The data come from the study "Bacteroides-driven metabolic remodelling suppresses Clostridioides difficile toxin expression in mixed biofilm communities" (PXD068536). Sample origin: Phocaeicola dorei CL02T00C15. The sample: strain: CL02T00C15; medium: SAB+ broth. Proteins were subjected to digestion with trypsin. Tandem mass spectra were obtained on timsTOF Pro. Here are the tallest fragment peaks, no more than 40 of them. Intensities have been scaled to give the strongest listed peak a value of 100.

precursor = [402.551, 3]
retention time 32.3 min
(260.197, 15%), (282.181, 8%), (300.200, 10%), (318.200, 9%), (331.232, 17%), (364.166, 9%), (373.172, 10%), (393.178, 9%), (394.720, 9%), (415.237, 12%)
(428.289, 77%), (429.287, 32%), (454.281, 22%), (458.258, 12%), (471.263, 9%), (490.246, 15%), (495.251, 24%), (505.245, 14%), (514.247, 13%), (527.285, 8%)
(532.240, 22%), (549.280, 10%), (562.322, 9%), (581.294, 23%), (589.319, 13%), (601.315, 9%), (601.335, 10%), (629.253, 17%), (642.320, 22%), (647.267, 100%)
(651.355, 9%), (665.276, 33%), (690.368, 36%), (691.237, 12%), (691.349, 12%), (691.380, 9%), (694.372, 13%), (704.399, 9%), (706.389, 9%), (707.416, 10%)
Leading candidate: EYKEDIPALK
Probability: 90%
Modified residues: none | Calculated monoisotopic mass: 1204.6340 Da | Bond coverage: 4 of 9 | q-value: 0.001 | Residues the ladder does not order: E1-D5, L9-K10
Fragment assignments: {"y2": 260.197, "internal IPA": 282.181, "y3": 331.232, "internal KED": 373.172, "y4": 428.289, "b4-H2O": 532.240, "b5-H2O": 647.267, "b5": 665.276}